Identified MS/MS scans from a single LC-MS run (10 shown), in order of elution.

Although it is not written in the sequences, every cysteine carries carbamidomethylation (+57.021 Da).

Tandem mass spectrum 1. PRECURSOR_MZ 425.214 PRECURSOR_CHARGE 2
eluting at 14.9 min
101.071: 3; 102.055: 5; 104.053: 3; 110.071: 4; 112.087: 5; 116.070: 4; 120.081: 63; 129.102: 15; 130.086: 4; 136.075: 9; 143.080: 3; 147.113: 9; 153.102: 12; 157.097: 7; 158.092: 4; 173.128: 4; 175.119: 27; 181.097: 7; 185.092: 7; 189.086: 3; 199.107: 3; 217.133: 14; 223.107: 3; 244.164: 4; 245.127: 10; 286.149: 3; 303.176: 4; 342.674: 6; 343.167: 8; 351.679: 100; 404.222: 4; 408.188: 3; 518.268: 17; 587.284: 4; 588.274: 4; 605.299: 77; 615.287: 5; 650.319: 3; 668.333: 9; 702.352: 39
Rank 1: FPSNTQR [99%]
Modified residues: none
Monoisotopic mass: 848.4141 Da
Explained intensity: 78%
From protein: AP-1 complex subunit gamma (AXG93_684s1310, A0A176W8X5)
Measured neutral mass: 848.413 Da
Marked peaks: 175.12 y1; 303.18 y2; 404.22 y3; 518.27 y4; 605.30 y5; 702.35 y6; 351.68 y6^2+; 245.13 b2; 158.09 y1-NH3; 286.15 y2-NH3; 587.28 y5-H2O; 588.27 y5-NH3; 342.67 y6-H2O^2+; 343.17 y6-NH3^2+; 217.13 a2; 157.10 internal PS-CO; 185.09 internal PS; 101.07 Imm-Q; 112.09 Imm-R-NH3; 120.08 Imm-F

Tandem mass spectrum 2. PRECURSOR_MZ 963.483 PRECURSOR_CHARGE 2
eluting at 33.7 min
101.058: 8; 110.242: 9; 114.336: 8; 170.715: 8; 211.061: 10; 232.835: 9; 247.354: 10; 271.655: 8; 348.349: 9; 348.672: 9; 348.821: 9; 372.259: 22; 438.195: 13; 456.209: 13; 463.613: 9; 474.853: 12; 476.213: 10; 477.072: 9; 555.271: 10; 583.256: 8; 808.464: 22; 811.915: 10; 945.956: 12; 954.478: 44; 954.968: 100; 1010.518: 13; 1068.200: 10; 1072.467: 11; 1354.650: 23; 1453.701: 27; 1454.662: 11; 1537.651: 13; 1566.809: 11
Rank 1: QGSSIVDTQSDGIEHPKK [90%]
Modified residues: none
Monoisotopic mass: 1924.9490 Da
Explained intensity: 53%
From protein: alpha,alpha-trehalose-phosphate synthase (UDP-forming) (AXG93_2852s1030, A0A176WKJ3)
Measured neutral mass: 1924.951 Da
Marked peaks: 372.26 y3; 808.46 y7; 1010.52 y9; 1354.65 y12; 1566.81 y14; 456.21 b5-NH3; 555.27 b6-NH3; 1537.65 b15-NH3; 954.48 prec-H2O^2+; 954.97 prec-NH3^2+

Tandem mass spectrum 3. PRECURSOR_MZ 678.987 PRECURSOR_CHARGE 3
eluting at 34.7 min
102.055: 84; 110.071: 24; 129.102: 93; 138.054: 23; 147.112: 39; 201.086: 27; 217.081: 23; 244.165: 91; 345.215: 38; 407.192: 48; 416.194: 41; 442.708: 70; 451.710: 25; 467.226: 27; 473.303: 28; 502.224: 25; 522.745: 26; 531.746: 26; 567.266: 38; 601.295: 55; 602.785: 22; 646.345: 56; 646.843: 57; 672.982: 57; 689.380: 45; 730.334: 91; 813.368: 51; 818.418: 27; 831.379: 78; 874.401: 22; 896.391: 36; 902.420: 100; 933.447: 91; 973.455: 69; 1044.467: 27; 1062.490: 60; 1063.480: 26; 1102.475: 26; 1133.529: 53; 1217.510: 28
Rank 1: SREEVETAAEDESEKTPK [99%]
Modified residues: none
Monoisotopic mass: 2033.9389 Da
Explained intensity: 88%
From protein: Pseudouridine synthase I TruA alpha/beta domain-containing protein (AXG93_221s1040, A0A176VP40)
Measured neutral mass: 2033.939 Da
Marked peaks: 147.11 y1; 244.17 y2; 345.22 y3; 473.30 y4; 689.38 y6; 818.42 y7; 933.45 y8; 467.23 y8^2+; 1062.49 y9; 531.75 y9^2+; 1133.53 y10; 567.27 y10^2+; 602.79 y11^2+; 502.22 b4; 601.30 b5; 730.33 b6; 831.38 b7; 416.19 b7^2+; 902.42 b8; 451.71 b8^2+; 973.46 b9; 1217.51 b11; 896.39 b16^2+; 129.10 y1-H2O; 1044.47 y9-H2O; 522.75 y9-H2O^2+; 813.37 b7-H2O; 407.19 b7-H2O^2+; 442.71 b8-H2O^2+; 672.98 prec-H2O^3+; 201.09 internal AE; 217.08 internal ES; 102.06 Imm-E

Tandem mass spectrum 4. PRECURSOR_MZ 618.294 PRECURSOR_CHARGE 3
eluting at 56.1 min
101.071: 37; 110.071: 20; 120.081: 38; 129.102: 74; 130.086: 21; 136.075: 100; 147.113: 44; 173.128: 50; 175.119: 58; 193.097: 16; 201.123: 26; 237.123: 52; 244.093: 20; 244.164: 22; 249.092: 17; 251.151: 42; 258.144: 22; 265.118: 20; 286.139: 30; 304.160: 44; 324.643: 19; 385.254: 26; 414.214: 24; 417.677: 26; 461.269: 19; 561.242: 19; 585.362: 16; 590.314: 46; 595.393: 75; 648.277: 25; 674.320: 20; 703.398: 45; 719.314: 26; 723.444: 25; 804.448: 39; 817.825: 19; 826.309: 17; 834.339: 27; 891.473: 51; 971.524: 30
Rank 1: LHYSM[+15.9949]ADQSTLENSIK [99%]
Modified residues: oxidation on M5
Monoisotopic mass: 1851.8673 Da
Explained intensity: 58%
Measured neutral mass: 1851.860 Da
Marked peaks: 147.11 y1; 461.27 y4; 590.31 y5; 703.40 y6; 804.45 y7; 891.47 y8; 251.15 b2; 414.21 b3; 648.28 b5; 324.64 b5^2+; 719.31 b6; 834.34 b7; 417.68 b7^2+; 129.10 y1-H2O; 130.09 y1-NH3; 173.13 internal SI-CO; 201.12 internal SI; 244.09 internal DQ; 101.07 Imm-Q; 110.07 Imm-H; 136.08 Imm-Y

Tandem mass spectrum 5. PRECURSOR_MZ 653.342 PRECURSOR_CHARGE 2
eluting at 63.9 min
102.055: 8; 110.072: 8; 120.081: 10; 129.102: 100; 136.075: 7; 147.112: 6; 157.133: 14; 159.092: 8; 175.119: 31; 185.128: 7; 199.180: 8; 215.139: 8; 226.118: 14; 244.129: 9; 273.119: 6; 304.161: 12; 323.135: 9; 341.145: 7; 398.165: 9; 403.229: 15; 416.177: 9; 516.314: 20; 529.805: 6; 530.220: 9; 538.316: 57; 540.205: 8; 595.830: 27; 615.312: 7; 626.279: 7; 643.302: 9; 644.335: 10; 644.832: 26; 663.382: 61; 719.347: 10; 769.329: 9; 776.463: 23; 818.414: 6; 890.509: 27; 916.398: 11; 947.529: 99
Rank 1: DDKGNIFLVER [99%]
Modified residues: none
Monoisotopic mass: 1304.6725 Da
Explained intensity: 67%
From protein: Plastid lipid-associated protein/fibrillin conserved domain-containing protein (Mp_5g20440, A0AAF6BKE4)
Measured neutral mass: 1304.669 Da
Marked peaks: 175.12 y1; 304.16 y2; 403.23 y3; 516.31 y4; 663.38 y5; 776.46 y6; 890.51 y7; 947.53 y8; 538.32 y9^2+; 595.83 y10^2+; 416.18 b4; 530.22 b5; 643.30 b6; 529.81 y9-NH3^2+; 341.15 b3-H2O; 398.17 b4-H2O; 626.28 b6-NH3; 615.31 a6; 644.34 prec-H2O^2+; 644.83 prec-NH3^2+; 244.13 internal DK; 102.06 Imm-E; 120.08 Imm-F

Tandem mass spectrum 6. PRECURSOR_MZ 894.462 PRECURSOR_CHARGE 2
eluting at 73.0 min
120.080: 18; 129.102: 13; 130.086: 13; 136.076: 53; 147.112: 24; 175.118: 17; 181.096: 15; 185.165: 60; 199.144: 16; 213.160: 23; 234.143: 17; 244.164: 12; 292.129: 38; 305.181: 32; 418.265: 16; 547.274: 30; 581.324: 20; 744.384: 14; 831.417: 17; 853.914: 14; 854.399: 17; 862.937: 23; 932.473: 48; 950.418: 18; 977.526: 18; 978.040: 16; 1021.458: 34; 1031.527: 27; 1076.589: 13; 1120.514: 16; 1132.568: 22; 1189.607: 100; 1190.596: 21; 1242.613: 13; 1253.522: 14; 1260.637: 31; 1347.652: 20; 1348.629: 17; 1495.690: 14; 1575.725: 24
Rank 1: LVGGNSAGTVTSYYLASK [99%]
Modified residues: none
Monoisotopic mass: 1786.9101 Da
Explained intensity: 61%
From protein: Xyloglucan endotransglucosylase/hydrolase (AXG93_2964s1200, A0A176VKB5)
Measured neutral mass: 1786.909 Da
Marked peaks: 147.11 y1; 234.14 y2; 305.18 y3; 418.27 y4; 581.32 y5; 744.38 y6; 831.42 y7; 932.47 y8; 1031.53 y9; 1132.57 y10; 1189.61 y11; 1260.64 y12; 1347.65 y13; 1575.73 y16; 213.16 b2; 129.10 y1-H2O; 130.09 y1-NH3; 1242.61 y12-H2O; 185.17 a2; 136.08 Imm-Y
Probable co-eluting peptide: YQFDLVATDTDHYAK (2+), giving 292.13 b2; 950.42 y8; 1021.46 y9; 1120.51 y10; 1348.63 y12; 1495.69 y13

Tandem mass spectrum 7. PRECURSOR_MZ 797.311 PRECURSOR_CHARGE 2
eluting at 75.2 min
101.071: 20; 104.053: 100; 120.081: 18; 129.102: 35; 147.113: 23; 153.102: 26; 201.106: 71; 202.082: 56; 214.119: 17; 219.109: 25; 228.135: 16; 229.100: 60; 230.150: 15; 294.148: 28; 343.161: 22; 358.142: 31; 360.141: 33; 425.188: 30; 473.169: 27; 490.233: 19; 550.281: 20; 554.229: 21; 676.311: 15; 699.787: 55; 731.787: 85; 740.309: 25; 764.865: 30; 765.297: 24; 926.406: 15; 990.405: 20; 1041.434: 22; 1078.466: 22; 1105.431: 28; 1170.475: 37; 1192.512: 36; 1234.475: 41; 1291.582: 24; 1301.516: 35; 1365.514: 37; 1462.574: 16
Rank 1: MPMEDSYWEMM[+15.9949]K [90%]; alternatively MPMEDSYWEM[+15.9949]MK [5%]
Modified residues: oxidation on M11
Monoisotopic mass: 1592.6019 Da
Explained intensity: 72%
Measured neutral mass: 1592.607 Da
Marked peaks (top candidate): 147.11 y1; 294.15 y2; 425.19 y3; 554.23 y4; 740.31 y5; 990.41 y7; 1105.43 y8; 1234.48 y9; 1365.51 y10; 1462.57 y11; 731.79 y11^2+; 229.10 b2; 360.14 b3; 129.10 y1-H2O; 230.15 y2-CH4SO; 490.23 y4-CH4SO; 676.31 y5-CH4SO; 926.41 y7-CH4SO; 1041.43 y8-CH4SO; 1170.48 y9-CH4SO; 1301.52 y10-CH4SO; 699.79 y11-CH4SO^2+; 201.11 a2; 358.14 internal PME; 473.17 internal PMED; 104.05 Imm-M

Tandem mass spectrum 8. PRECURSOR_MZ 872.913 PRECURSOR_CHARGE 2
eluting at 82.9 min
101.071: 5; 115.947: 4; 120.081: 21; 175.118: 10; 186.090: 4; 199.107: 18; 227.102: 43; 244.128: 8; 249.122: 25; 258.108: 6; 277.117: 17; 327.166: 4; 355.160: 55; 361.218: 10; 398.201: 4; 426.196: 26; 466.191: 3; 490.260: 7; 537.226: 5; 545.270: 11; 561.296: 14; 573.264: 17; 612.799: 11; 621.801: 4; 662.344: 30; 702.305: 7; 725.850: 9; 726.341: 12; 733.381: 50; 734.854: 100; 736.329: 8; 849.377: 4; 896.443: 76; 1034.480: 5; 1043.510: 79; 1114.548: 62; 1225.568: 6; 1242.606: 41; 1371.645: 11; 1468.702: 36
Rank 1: FEPEQAFYATAESVR [99%]
Modified residues: none
Monoisotopic mass: 1743.8104 Da
Explained intensity: 95%
From protein: Alpha-1,4 glucan phosphorylase (AXG93_1335s1250, A0A176W7D3)
Measured neutral mass: 1743.811 Da
Marked peaks: 175.12 y1; 361.22 y3; 490.26 y4; 561.30 y5; 662.34 y6; 733.38 y7; 896.44 y8; 1043.51 y9; 1114.55 y10; 1242.61 y11; 621.80 y11^2+; 1371.65 y12; 1468.70 y13; 734.85 y13^2+; 277.12 b2; 702.31 b6; 849.38 b7; 1225.57 y11-NH3; 612.80 y11-H2O^2+; 725.85 y13-H2O^2+; 726.34 y13-NH3^2+; 249.12 a2; 199.11 internal EP-CO; 227.10 internal EP; 244.13 internal ATA; 258.11 internal EQ; 355.16 internal PEQ; 426.20 internal PEQA; 573.26 internal PEQAF; 736.33 internal PEQAFY; 101.07 Imm-Q; 120.08 Imm-F

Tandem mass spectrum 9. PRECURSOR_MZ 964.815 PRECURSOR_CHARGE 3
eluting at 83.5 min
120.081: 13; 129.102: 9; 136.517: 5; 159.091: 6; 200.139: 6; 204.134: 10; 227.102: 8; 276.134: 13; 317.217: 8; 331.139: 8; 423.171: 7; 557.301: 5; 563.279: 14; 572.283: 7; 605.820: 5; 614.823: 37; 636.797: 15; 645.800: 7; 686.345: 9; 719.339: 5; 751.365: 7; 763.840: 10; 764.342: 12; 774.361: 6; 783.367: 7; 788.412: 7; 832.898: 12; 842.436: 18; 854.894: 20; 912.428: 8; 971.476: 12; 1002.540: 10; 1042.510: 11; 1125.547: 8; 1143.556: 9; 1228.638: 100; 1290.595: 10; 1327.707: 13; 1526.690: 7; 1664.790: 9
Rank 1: KGANSVEGVEATM[+15.9949]FQVPETLNEEVLGK [99%]
Modified residues: oxidation on M13
Monoisotopic mass: 2891.4223 Da
Explained intensity: 82%
From protein: NAD(P)H dehydrogenase (quinone) (AXG93_4085s1300, A0A176WHV2)
Measured neutral mass: 2891.423 Da
Marked peaks: 204.13 y2; 317.22 y3; 788.41 y7; 1002.54 y9; 1228.64 y11; 614.82 y11^2+; 1327.71 y12; 557.30 b6; 686.35 b7; 842.44 b9; 971.48 b10; 1042.51 b11; 1143.56 b12; 572.28 b12^2+; 1290.60 b13; 645.80 b13^2+; 719.34 b14^2+; 783.37 b15^2+; 1664.79 b16; 832.90 b16^2+; 129.10 y1-H2O; 605.82 y11-H2O^2+; 120.08 b3-H2O^2+; 1125.55 b12-H2O; 563.28 b12-H2O^2+; 636.80 b13-H2O^2+; 774.36 b15-H2O^2+; 227.10 internal PE; 276.13 internal FQ; 423.17 internal M[+15.9949]FQ

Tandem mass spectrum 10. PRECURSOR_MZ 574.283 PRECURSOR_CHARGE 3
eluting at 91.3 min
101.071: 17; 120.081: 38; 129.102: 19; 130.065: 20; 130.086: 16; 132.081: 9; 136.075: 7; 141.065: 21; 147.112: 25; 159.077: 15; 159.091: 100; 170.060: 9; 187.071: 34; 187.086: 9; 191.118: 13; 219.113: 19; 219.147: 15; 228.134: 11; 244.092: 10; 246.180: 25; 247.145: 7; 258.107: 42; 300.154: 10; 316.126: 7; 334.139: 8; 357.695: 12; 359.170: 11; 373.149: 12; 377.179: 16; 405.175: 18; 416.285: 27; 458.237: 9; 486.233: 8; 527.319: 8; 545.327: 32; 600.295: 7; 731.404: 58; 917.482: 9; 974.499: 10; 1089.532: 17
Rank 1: ADAFVQDGWWEGIVK [99%]
Modified residues: none
Monoisotopic mass: 1719.8257 Da
Explained intensity: 88%
Measured neutral mass: 1719.827 Da
Marked peaks: 147.11 y1; 246.18 y2; 416.29 y4; 545.33 y5; 731.40 y6; 917.48 y7; 974.50 y8; 1089.53 y9; 187.07 b2; 258.11 b3; 405.18 b4; 129.10 y1-H2O; 130.09 y1-NH3; 527.32 y5-H2O; 357.70 y6-NH3^2+; 600.30 y10-H2O^2+; 486.23 b5-H2O; 159.08 a2; 377.18 a4; 191.12 internal AF-CO; 219.11 internal AF; 219.15 internal FV-CO; 228.13 internal VQ; 244.09 internal QD; 247.15 internal FV; 300.15 internal EGI; 316.13 internal WE; 334.14 internal DAF; 373.15 internal WEG; 101.07 Imm-Q; 120.08 Imm-F; 159.09 Imm-W

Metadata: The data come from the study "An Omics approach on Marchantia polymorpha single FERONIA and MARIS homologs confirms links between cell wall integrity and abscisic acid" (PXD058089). Organism(s): Marchantia polymorpha. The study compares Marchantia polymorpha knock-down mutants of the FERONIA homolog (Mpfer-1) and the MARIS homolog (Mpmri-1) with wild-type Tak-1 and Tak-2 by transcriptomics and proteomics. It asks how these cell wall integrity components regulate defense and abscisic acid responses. Sample details: run type: fraction series; material: thallus with rhizoids; pooled conditions: Tak-1, Tak-2, Mpfer-1, Mpmri-1; extract: strong cation exchange fractionation; fraction: SCX fraction 7. Proteins were proteolysed with trypsin. Instrument used: Q Exactive Plus. Fragmentation used: HCD.